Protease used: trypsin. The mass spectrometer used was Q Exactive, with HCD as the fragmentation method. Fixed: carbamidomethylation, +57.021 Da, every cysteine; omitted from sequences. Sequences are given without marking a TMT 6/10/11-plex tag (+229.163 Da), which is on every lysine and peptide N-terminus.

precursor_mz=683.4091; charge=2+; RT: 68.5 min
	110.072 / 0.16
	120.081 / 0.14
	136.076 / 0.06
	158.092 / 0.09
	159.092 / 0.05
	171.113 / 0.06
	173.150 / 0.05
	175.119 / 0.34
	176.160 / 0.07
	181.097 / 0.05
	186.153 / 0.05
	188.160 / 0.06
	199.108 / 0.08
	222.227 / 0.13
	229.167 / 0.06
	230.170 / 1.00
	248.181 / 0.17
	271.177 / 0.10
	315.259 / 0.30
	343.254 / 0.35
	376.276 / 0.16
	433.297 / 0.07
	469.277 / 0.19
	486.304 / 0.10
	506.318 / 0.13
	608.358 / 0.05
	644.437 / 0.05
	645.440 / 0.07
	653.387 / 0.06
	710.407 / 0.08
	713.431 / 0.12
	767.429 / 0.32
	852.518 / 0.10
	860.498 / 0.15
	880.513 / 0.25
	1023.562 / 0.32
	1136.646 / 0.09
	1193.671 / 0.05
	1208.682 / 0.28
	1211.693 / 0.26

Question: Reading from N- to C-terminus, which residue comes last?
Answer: Arginine, i.e. R.

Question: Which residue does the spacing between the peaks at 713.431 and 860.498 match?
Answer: A residue mass of 147.068, that of phenylalanine (F), matches the observed gap of 147.067.

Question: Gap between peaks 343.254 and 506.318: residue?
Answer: For a gap of 163.064, the match is tyrosine (Y), with residue mass 163.063.

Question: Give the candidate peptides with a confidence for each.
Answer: IYFGGLPTLR, 0.99

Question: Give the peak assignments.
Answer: cleaved tag at 230.170, b1 at 343.254, y1 at 175.119, y9 at 1023.562, b5 at 767.429, a1 at 315.259, b6 at 880.513, y4-NH3 at 469.277, y8 at 860.498, immonium F at 120.081, b2 at 506.318, y7 at 713.431, y2-NH3 at 271.177, a6 at 852.518, y4 at 486.304, y1-NH3 at 158.092, b4 at 710.407, internal PT at 199.108, immonium Y at 136.076, b3 at 653.387, internal GL at 171.113, internal PT-H2O at 181.097

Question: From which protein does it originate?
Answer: Laminin subunit alpha-2 (Lama2, Q60675), residues 2464 to 2473.

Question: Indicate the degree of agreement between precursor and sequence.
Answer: +1.3 ppm, based on a calculated m/z of 683.4082.

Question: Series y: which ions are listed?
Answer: y1, y4, y7, y8 and y9.

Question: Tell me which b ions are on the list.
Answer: b1, b2, b3, b4, b5 and b6.